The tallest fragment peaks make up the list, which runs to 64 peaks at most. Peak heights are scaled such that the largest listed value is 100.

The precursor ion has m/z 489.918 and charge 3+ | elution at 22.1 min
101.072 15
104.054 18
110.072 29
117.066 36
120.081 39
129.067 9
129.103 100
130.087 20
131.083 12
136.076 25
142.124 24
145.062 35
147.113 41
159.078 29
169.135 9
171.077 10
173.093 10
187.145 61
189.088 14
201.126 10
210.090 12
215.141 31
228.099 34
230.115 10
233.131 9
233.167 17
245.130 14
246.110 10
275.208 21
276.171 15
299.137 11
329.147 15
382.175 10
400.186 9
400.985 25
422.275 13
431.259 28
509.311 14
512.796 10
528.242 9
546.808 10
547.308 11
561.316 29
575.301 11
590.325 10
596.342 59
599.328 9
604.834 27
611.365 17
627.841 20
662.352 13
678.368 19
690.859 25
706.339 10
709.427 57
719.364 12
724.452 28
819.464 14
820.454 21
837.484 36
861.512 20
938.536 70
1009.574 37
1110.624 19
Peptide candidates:
1. SGDSPYHLNRPPK: 99%
Modifications: none
Chemical formula: C64H98N20O20
Bonds covered: 9 of 12
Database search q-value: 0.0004
Protein match: Large ribosomal subunit protein uL5m (MRPL7, P36519)
Termini: one end was not made by the enzyme
Assigned peaks: 110.072 [imm H]; 117.066 [a2]; 129.103 [y1-H2O]; 130.087 [y1-NH3]; 136.076 [imm Y]; 145.062 [b2]; 147.113 [y1]; 431.259 [y7(2+)]; 512.796 [y8(2+)]; 561.316 [y9(2+)]; 604.834 [y10(2+)]; 611.365 [y5]; 662.352 [y11(2+)]; 690.859 [y12(2+)]; 724.452 [y6]; 861.512 [y7]

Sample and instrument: In terms of species, the sample is from Saccharomyces cerevisiae. Sample details: material: mitochondria; genotype: wild type; method: Orbitrap Exploris 480, DDA positive mode. The proteins had been digested by trypsin. Fragmentation | HCD.